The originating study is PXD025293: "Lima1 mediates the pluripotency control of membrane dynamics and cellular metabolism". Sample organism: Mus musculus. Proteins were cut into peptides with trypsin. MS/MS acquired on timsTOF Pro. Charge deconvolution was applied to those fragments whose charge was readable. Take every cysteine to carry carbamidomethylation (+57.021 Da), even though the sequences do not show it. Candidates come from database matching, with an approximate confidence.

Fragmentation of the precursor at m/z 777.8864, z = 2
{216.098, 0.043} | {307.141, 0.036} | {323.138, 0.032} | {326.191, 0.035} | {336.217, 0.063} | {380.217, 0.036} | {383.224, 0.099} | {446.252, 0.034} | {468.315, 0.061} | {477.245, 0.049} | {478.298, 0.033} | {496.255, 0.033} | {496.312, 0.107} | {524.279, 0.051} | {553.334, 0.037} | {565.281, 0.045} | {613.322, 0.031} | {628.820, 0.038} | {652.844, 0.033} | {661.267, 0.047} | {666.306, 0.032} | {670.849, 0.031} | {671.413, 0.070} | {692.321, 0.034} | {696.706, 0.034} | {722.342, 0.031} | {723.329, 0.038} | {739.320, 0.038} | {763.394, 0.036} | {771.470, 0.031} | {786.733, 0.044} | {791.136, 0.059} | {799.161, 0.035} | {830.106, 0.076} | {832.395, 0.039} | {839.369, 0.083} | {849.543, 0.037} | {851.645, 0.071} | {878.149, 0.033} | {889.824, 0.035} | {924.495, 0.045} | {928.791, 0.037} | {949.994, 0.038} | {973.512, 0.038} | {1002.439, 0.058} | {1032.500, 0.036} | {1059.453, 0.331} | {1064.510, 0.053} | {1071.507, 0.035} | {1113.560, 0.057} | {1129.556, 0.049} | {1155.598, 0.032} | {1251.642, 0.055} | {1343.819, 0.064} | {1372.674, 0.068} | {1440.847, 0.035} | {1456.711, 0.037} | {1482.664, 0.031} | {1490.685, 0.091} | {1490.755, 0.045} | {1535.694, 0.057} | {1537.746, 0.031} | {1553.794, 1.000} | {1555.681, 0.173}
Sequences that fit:
1. APTLIGYSM(ox)QGLCK [85%]
Modifications: oxidation on M9
Formula: C67H111N17O21S2
Precursor error: +0.0 ppm
Matched intensity: 21%
Bonds covered: 6 of 13
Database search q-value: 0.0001
Source protein: Solute carrier family 25 member 3 (Slc25a3, Q8VEM8)
Species: Mus musculus
Residues the ladder does not order: A1-L4, S8-Q10, G11-L12, C13-K14
Peak assignments: y(2) 307.14, b(4) 383.22, a(5) 468.32, y(4) 477.25, b(5)-H2O 478.30, b(5) 496.31, b(6) 553.33, y(7) 839.37, y(8) 1002.44, y(9) 1059.45